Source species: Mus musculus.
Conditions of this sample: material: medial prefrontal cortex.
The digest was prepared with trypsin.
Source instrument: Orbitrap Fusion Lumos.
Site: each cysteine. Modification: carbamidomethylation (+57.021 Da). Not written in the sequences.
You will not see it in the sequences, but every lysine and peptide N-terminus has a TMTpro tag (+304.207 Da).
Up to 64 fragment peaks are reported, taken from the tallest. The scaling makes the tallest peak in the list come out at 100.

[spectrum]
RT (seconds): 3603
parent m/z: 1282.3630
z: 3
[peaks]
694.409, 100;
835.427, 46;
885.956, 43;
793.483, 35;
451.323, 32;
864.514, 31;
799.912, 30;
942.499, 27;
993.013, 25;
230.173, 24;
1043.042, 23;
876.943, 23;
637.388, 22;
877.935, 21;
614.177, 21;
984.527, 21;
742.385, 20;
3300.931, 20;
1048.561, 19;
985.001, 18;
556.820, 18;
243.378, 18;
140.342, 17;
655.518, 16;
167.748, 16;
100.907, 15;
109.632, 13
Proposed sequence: KMQDQDEDATLTQLATAWVNLAVGGEK
Est. probability: 0.90
Close rivals: none in contention
Modifications: only the fixed ones; Formula: C149[13C]21H277N37[15N]6O54S; Theoretical neutral mass: 3844.0498 Da; Precursor error: +4.5 ppm; Share of listed intensity explained: 61%; Backbone bonds with an ion: 11 of 26; Protein's organism: Mus musculus; Residues the ladder does not order: K1-E7, Q13-L21, G25-E26
Fragment annotation:
451.323,y1
637.388,y3
694.409,y4
742.385,b7^2
793.483,y5
799.912,b8^2
835.427,b9^2
864.514,y6
876.943,b10-H2O^2
885.956,b10^2
942.499,b11^2
993.013,b12^2